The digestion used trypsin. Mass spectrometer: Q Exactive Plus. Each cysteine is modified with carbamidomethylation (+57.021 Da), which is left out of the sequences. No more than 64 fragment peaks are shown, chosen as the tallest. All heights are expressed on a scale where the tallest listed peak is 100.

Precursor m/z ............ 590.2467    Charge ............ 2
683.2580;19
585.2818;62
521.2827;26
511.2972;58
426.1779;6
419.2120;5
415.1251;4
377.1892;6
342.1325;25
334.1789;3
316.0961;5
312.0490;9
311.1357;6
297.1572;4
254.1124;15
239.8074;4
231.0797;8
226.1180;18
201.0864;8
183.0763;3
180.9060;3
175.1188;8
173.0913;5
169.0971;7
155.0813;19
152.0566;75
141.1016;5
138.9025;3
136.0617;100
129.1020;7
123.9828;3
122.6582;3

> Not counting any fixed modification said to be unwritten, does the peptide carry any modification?
Yes. To be listed: phosphorylation on S8 and oxidation on M10.

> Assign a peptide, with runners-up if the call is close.
EAAGPAPS[Phospho]PM[Oxidation]R
Confidence: high, 99%

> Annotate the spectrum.
173.0913: a(2)
175.1188: y(1)
183.0763: b(2)-H2O
201.0864: b(2)
226.1180: internal-AGP
254.1124: b(3)-H2O
297.1572: internal-AAGP
311.1357: b(4)-H2O
342.1325: y(5)^2
377.1892: y(7)-H3PO4^2
426.1779: y(7)^2
585.2818: y(5)-H3PO4
683.2580: y(5)